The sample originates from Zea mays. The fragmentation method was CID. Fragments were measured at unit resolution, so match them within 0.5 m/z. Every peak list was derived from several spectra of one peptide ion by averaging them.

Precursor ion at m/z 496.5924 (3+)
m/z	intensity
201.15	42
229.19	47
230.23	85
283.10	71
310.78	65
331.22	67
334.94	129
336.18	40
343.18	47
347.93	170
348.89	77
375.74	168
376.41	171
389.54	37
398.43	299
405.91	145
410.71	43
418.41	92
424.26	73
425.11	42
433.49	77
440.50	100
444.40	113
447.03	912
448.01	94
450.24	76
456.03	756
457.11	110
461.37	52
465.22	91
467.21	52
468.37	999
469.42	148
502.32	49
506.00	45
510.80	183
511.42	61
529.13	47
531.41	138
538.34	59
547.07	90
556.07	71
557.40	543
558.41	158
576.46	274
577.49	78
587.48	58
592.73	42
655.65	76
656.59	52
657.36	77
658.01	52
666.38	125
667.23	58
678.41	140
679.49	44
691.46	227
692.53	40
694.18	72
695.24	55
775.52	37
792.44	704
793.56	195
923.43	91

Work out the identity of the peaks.
b2 468.37; y6 792.44; y6 isotope 793.56; y8^2 510.80; b2 isotope 469.42; b5^2 405.91; y5 678.41; y4 531.41; y3 418.41; y7 923.43; y5 isotope 679.49

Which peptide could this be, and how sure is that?
[TMT6plex]-THPMNFLNER
Confidence: confident, 99%

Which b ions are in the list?
b2 and b5.

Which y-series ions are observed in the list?
y3, y4, y5, y6, y7 and y8.